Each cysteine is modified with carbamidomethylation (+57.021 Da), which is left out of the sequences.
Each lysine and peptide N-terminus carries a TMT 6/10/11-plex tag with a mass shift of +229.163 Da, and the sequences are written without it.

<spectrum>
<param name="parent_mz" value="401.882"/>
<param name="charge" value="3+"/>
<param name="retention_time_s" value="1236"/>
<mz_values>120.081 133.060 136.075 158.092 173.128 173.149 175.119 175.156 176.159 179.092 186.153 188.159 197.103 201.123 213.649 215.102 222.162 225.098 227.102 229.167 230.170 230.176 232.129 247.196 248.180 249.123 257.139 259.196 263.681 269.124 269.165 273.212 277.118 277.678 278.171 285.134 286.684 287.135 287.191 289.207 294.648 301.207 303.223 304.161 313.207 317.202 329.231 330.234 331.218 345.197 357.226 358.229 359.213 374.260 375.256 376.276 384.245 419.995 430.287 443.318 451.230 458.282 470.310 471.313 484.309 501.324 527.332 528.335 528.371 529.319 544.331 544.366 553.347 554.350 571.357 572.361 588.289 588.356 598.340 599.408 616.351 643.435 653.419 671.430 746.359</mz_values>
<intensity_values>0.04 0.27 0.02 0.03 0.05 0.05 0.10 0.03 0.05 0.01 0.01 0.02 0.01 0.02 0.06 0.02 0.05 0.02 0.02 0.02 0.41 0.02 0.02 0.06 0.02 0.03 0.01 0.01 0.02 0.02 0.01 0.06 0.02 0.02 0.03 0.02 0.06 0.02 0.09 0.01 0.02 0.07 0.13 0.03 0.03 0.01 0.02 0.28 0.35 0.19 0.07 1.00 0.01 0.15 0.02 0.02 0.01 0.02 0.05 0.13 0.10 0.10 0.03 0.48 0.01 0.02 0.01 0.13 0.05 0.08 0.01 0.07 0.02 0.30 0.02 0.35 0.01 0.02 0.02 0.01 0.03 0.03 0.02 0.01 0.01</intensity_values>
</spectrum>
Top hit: DLASHFER
Certainty: 90%
Alternative assignments: -
Modifications: only the fixed ones
Molecular formula: C50[13C]4H83N14[15N]O16
Calculated mass: 1202.6247 Da
Share of listed intensity explained: 20%
Cleavages seen: 7 of 7
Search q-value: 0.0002
Protein's organism: Rattus norvegicus
Neutral mass: 1202.624 Da
Peak identities: 175.119 (y1), 304.161 (y2), 451.230 (y3), 588.289 (y4), 294.648 (y4(2+)), 746.359 (y6), 345.197 (b1), 458.282 (b2), 529.319 (b3), 616.351 (b4), 158.092 (y1-NH3), 287.135 (y2-NH3), 598.340 (b4-H2O), 317.202 (a1), 430.287 (a2), 501.324 (a3), 588.356 (a4), 120.081 (immonium F), 230.170 (tag ion)

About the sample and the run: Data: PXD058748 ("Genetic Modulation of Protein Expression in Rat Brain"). Taxon: Rattus norvegicus. Experimental condition: material: whole brain. Proteins were cut into peptides with trypsin. Acquisition details: instrument Orbitrap Fusion, fragmentation HCD.